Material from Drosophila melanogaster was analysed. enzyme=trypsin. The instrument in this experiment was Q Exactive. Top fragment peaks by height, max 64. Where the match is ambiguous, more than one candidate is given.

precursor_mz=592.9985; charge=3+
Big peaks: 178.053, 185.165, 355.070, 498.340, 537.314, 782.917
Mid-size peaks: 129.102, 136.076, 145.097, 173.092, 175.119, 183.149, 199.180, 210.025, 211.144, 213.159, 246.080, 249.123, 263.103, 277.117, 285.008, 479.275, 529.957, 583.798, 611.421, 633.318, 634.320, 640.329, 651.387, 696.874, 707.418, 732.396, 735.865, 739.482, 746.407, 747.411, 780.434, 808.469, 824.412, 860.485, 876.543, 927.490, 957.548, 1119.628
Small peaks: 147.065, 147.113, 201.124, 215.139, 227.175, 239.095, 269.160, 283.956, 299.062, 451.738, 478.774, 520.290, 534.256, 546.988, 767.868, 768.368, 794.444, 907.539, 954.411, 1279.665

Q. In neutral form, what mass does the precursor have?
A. Neutral mass = 3 × (m/z − 1.00728) = 1775.974 Da.

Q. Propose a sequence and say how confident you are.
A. LVTALC[+57.0215]NEHQIPLIR [99%]

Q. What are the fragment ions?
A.
175.119  y1
498.340  y4
611.421  y5
739.482  y6
876.543  y7
1119.628  y9
696.874  y11^2
732.396  y12^2
782.917  y13^2
213.159  b2
640.329  b11^2
185.165  a2

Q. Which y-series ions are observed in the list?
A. y1, y4, y5, y6, y7, y9, y11, y12 and y13.

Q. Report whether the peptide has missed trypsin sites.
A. Zero missed sites.

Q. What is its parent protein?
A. Small ribosomal subunit protein eS12 (RpS12, P80455), residues 71 to 85.

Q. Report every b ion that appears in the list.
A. b2 and b11.